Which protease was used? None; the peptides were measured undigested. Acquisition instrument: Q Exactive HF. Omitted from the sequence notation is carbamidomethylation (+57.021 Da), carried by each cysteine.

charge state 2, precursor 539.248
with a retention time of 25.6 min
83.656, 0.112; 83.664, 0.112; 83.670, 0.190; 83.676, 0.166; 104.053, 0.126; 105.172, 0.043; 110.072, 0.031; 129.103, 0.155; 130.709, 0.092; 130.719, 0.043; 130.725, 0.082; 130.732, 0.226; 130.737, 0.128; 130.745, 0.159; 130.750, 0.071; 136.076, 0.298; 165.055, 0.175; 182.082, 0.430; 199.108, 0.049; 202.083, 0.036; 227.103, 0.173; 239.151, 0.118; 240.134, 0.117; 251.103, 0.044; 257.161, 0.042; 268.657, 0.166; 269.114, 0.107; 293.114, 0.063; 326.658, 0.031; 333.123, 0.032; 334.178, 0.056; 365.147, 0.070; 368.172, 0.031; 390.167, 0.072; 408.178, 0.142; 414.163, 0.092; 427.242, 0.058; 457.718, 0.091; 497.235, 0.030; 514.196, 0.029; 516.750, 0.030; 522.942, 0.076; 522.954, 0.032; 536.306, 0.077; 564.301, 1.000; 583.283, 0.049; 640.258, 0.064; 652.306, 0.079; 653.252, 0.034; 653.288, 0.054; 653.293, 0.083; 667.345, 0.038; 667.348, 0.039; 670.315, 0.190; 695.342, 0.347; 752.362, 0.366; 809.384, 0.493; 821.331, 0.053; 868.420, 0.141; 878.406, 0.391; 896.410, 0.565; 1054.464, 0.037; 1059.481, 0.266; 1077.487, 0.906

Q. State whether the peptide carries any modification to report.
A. Modifications to report: none.

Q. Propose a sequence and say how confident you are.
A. RVNGHMGGSY
How sure: almost certain, 98%

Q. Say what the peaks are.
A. 564.301: b5; 1077.487: p; 896.410: b9; 809.384: b8; 182.082: y1; 878.406: b9-18; 752.362: b7; 695.342: b6; 136.076: imm(Y); 868.420: a9; 104.053: imm(M); 239.151: b2-17; 269.114: y2; 536.306: a5; 365.147: y4-18; 427.242: b4; 251.103: y2-18; 667.345: a6; 202.083: int GGS; 333.123: int MGGS; 368.172: b7-17^2+; 110.072: imm(H); 514.196: y5
Apparently also in the isolation window: KQPDNSPEY, 2+, precursor 539.25. Ions: 257.161: b2; 408.178: y3; 583.283: b5; 670.315: b6; 821.331: y7